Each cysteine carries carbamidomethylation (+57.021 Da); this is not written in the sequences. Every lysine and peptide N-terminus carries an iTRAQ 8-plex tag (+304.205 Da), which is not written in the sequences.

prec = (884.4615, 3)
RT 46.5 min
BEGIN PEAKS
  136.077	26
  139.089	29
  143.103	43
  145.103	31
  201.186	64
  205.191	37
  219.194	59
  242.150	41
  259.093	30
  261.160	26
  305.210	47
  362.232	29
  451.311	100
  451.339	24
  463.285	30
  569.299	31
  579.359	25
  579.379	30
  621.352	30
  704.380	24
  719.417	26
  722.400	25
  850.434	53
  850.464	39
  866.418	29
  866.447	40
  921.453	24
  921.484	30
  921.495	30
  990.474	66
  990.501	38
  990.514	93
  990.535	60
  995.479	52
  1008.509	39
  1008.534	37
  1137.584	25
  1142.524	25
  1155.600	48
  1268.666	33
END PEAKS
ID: GTTGTQASFLQLFEGDDQK
How sure: high, 99%
PTMs: only the fixed ones; Theoretical neutral mass: 2650.3700 Da; Precursor error: -2.8 ppm; Matched intensity: 47%; Cleavages seen: 13 of 18; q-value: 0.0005; Measured neutral mass: 2650.363 Da; Stretches of unproven order: T3-G4, Q11-F13, G15-D17
Peak assignments:
BEGIN PEAKS
  136.077	26 (unassigned)
  139.089	29 (unassigned)
  143.103	43 (unassigned)
  145.103	31 (unassigned)
  201.186	64 (unassigned)
  205.191	37 (unassigned)
  219.194	59 (unassigned)
  242.150	41 (internal-LQ)
  259.093	30 (unassigned)
  261.160	26 (internal-FL)
  305.210	47 (unassigned)
  362.232	29 (b1)
  451.311	100 (y1)
  451.339	24 (unassigned)
  463.285	30 (b2)
  569.299	31 (unassigned)
  579.359	25 (unassigned)
  579.379	30 (y2)
  621.352	30 (b4)
  704.380	24 (b5-18)
  719.417	26 (unassigned)
  722.400	25 (b5)
  850.434	53 (unassigned)
  850.464	39 (b6)
  866.418	29 (unassigned)
  866.447	40 (y5)
  921.453	24 (unassigned)
  921.484	30 (unassigned)
  921.495	30 (b7)
  990.474	66 (unassigned)
  990.501	38 (unassigned)
  990.514	93 (b8-18)
  990.535	60 (unassigned)
  995.479	52 (y6)
  1008.509	39 (unassigned)
  1008.534	37 (b8)
  1137.584	25 (b9-18)
  1142.524	25 (unassigned)
  1155.600	48 (b9)
  1268.666	33 (b10)
END PEAKS

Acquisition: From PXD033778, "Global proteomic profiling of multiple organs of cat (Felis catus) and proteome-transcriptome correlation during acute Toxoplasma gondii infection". The sample originates from Felis catus. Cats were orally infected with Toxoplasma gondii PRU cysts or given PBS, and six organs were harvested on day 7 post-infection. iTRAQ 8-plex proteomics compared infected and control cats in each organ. Conditions of this sample: time: 7 days post-infection. Enzyme used for proteolysis: trypsin. Source instrument: TripleTOF 5600.